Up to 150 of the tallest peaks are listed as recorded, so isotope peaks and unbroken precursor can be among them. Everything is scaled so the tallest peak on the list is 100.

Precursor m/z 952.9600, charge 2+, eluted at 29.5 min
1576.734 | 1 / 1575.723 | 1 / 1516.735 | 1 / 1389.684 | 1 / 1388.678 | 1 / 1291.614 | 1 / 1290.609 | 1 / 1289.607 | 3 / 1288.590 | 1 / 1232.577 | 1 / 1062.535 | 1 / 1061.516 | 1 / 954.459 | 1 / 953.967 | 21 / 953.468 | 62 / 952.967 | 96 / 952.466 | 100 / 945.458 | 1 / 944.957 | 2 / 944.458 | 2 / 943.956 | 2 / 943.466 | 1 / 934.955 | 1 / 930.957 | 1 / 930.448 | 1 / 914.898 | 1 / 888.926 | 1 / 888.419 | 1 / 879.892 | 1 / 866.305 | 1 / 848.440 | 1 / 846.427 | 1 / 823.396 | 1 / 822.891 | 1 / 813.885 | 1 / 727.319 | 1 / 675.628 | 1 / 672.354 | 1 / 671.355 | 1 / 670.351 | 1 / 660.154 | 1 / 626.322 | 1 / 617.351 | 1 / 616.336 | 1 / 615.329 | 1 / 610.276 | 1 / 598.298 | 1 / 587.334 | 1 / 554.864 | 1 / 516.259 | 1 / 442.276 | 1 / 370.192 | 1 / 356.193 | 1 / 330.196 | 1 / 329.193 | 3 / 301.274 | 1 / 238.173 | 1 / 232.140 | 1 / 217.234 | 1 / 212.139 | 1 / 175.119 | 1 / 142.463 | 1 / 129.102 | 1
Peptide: KMQQVGGNSQTESSLPGR isolated at M+1 [high]
Mods: none; Chemical formula: C76H130N26O29S; Calculated monoisotopic mass: 1902.9218 Da; Backbone bonds with an ion: 14 of 17; Species: Homo sapiens; Residues the ladder does not order: G7-N8, T11-E12
Fragment assignments: 175.119: y1, 232.140: y2, 329.193: y3, 330.196: y3+i, 356.193: int. QQV, 370.192: b3-H2O, 442.276: y4, 516.259: b4, 587.334: a5, 598.298: b5-NH3, 615.329: b5, 616.336: y6, 672.354: b6, 813.885: y16-H2O²⁺, 822.891: y16²⁺, 823.396: y16²⁺+i, 846.427: y8, 879.892: y17-NH3²⁺, 888.419: y17²⁺, 888.926: y17²⁺+i, 930.448: b9, 943.466: parent-H2O²⁺, 943.956: parent-NH3²⁺, 944.458: parent-NH3²⁺+i, 944.957: parent-NH3²⁺+2i, 945.458: parent-NH3²⁺+3i, 952.466: parent²⁺, 952.967: parent²⁺+i, 953.468: parent²⁺+2i, 953.967: parent²⁺+3i, 1061.516: y10, 1232.577: y12, 1288.590: b12, 1289.607: y13, 1290.609: y13+i, 1291.614: y13+2i, 1388.678: y14, 1389.684: y14+i, 1516.735: y15, 1575.723: b15, 1576.734: b15+i

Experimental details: organism=Homo sapiens. The fragments were produced by HCD.